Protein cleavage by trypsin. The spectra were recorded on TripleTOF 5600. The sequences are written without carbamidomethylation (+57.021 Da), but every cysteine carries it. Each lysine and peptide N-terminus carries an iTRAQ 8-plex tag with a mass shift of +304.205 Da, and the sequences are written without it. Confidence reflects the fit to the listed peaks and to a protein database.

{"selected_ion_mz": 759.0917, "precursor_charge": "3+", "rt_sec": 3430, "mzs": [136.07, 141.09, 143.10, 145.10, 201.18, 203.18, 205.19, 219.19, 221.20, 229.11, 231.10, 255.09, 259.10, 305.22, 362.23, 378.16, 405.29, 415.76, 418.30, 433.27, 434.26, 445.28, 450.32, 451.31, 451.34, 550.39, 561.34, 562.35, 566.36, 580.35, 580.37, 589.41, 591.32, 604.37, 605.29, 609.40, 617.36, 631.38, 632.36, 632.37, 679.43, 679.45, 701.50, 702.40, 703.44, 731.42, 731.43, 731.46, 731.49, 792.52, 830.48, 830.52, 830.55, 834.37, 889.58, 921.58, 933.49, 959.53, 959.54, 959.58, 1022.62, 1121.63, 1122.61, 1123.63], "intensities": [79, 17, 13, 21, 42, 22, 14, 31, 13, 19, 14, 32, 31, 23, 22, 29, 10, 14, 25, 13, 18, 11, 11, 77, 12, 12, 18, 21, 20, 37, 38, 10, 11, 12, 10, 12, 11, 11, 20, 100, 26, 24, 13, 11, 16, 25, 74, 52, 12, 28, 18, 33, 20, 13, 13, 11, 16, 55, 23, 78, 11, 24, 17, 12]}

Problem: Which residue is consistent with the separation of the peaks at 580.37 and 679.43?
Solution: A difference of 99.06 is observed; it matches valine (V), residue mass 99.07.

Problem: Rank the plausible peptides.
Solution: GAQAVVEYMTELVEK (high, 99%)

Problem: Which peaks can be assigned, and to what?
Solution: [(451.31, "y1"), (580.37, "y2"), (679.43, "y3"), (792.52, "y4"), (362.23, "b1"), (433.27, "b2"), (561.34, "b3"), (632.36, "b4"), (731.43, "b5"), (830.52, "b6"), (959.54, "b7"), (1122.61, "b8"), (562.35, "y2-H2O"), (604.37, "a4"), (703.44, "a5"), (136.07, "imm Y")]

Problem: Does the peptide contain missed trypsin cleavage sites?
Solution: Zero missed sites.

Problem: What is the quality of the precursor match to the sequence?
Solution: Theoretical m/z 759.0870; mass error +6.2 ppm.

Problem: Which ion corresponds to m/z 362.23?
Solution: The peak at m/z 362.23 is b1: the first residue (G), charge 1+.